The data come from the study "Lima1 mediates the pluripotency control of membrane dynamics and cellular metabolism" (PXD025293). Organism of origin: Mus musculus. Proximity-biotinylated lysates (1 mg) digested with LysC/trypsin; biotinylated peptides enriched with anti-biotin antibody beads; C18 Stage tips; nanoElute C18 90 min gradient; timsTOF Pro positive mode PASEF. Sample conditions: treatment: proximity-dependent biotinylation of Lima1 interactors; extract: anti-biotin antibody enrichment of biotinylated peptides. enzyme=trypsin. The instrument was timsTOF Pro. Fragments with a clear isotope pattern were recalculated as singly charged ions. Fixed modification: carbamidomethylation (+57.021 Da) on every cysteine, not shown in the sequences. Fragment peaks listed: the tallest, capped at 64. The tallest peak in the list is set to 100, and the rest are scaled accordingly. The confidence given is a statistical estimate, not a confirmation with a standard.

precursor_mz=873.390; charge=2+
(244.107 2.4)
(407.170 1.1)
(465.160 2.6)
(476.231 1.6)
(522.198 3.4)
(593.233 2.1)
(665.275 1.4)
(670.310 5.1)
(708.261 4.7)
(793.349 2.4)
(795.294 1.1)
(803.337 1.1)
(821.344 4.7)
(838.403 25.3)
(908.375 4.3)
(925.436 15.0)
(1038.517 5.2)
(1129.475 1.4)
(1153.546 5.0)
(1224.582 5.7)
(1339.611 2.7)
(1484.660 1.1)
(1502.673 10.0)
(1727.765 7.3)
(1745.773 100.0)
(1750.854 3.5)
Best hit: GWYDADLSPAGHEEAK [0.99]
Theoretical neutral mass: 1744.7693 Da; Explained intensity: 93%; Backbone bonds with an ion: 9 of 15; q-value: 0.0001; Protein match: Phosphoglycerate mutase 1 (Pgam1, Q9DBJ1); Residues: 24-39; Protein's organism: Mus musculus
Annotation: 244.107 -> b2; 407.170 -> b3; 465.160 -> int(YDAD); 476.231 -> y4; 522.198 -> b4; 593.233 -> b5; 670.310 -> y6; 708.261 -> b6; 793.349 -> a7; 803.337 -> b7-H2O; 821.344 -> b7; 838.403 -> y8; 908.375 -> b8; 925.436 -> y9; 1038.517 -> y10; 1153.546 -> y11; 1224.582 -> y12; 1339.611 -> y13; 1484.660 -> y14-H2O; 1502.673 -> y14; 1745.773 -> prec